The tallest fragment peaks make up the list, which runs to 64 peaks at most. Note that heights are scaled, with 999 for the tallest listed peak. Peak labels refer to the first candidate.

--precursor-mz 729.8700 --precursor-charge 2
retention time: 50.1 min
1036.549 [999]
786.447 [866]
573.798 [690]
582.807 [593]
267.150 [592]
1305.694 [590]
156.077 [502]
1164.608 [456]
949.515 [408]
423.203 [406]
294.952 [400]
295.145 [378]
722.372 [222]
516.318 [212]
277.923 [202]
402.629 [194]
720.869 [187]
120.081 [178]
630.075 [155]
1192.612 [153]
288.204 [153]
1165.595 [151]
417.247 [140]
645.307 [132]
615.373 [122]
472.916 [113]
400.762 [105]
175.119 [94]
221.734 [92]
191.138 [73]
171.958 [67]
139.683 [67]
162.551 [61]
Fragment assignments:
y1: 175.119
y2: 288.204
y3: 417.247
y4: 516.318
y7: 786.447
y8: 949.515
y9: 1036.549
y10: 1164.608
y10(2+): 582.807
b2: 295.145
b3: 423.203
y10-H2O(2+): 573.798
a2: 267.150
precursor-H2O(2+): 720.869
F immonium: 120.081
Ranking:
1) FFQSYGNVVELR (fairly confident)
Calculated mass: 1457.7303 Da
Protein match: Ras GTPase-activating protein-binding protein 1 (G3BP1, Q13283)
Position in protein: 359-370
Species: Homo sapiens
Observed mass: 1457.725 Da
Stretches of unproven order: G6-V8

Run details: Biological source: Homo sapiens. The experiment used HCD for fragmentation.